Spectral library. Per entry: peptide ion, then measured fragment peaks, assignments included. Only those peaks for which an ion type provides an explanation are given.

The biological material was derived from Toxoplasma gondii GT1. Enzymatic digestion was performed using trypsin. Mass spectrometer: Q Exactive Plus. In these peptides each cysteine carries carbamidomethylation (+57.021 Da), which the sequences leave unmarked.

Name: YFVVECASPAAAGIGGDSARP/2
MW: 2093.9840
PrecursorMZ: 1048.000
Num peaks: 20
283.1436 29 a_2
311.1383 63 b_2
389.1503 4 internal VEC
410.2042 37 b_3
430.2377 23 y_4
481.2818 3 a_4
509.2733 4 b_4
659.3067 22 y_7
772.3835 3 y_8
829.4044 19 y_9
900.4524 20 y_10
956.4232 4 b_8
971.4866 17 y_11
1024.5078 4 y_12-H2O
1139.5757 100 y_13
1226.6113 45 y_14
1297.6434 25 y_15
1457.6760 34 y_16
1586.7227 38 y_17
1685.7755 14 y_18
How sure: 99%

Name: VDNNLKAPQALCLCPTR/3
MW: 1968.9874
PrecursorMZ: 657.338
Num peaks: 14
169.0970 7 internal AP
175.1186 26 y_1
187.1073 10 a_2
242.1858 8 internal LK
373.2197 28 y_3
533.2468 51 y_4
556.2726 7 b_5
646.3370 41 y_5
755.4067 10 b_7
806.3640 100 y_6
919.4457 24 y_7
990.4901 13 y_8
1051.5568 9 b_10
1215.5999 27 y_10
How sure: 99%

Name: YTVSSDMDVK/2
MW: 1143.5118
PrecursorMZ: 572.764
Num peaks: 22
84.0815 18 imm(K-NH3)
129.1024 23 y_1-H2O
130.0863 8 y_1-NH3
136.0755 100 imm(Y)
147.1126 16 y_1
159.1130 4 internal VS-CO
173.1281 17 internal TV-CO
187.1079 9 internal VS
201.1222 6 internal TV
237.1230 70 a_2
246.1807 27 y_2
247.1075 44 b_2-H2O
265.1179 38 b_2
346.1772 8 b_3-H2O
361.2059 8 y_3
449.1329 8 internal SDMD
492.2462 9 y_4
694.3036 17 y_6
781.3389 56 y_7
862.3892 6 y_8-H2O
880.4059 44 y_8
981.4454 14 y_9
How sure: 99%

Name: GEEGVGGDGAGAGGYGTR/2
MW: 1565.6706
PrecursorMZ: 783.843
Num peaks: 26
159.0762 16 a_2
175.1182 9 y_1
187.0711 59 b_2
244.0933 3 internal DGA
268.1288 3 internal EGV-H2O
286.1389 5 internal EGV
298.1044 3 b_3-H2O
316.1140 12 b_3
333.1882 11 y_3
355.1231 3 b_4-H2O
373.1350 15 b_4
444.2090 15 a_5
472.2047 6 b_5
553.2739 4 y_5
610.2939 22 y_6
681.3320 9 y_7
738.3489 39 y_8
774.8416 5 prec-H2O^2
809.3906 9 y_9
866.4086 49 y_10
981.4399 13 y_11
1038.4545 21 y_12
1077.4775 5 y_13-H2O
1095.4808 100 y_13
1194.5537 4 y_14
1251.5640 4 y_15
How sure: 99%

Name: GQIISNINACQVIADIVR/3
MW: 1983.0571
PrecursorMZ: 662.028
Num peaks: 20
169.0604 20 b_2-NH3
175.1185 34 y_1
186.0865 82 b_2
202.0816 19 internal SN
229.1187 5 internal DI
274.1863 5 y_2
289.0973 10 internal CQ
299.1702 48 b_3
315.1635 4 internal ISN
387.2710 27 y_3
412.2564 5 b_4
502.3008 22 y_4
573.3327 55 y_5
686.4169 100 y_6
785.4802 35 y_7
896.5236 6 y_8-NH3
913.5517 25 y_8
1073.5767 19 y_9
1144.6244 8 y_10
1258.6481 10 y_11
How sure: 99%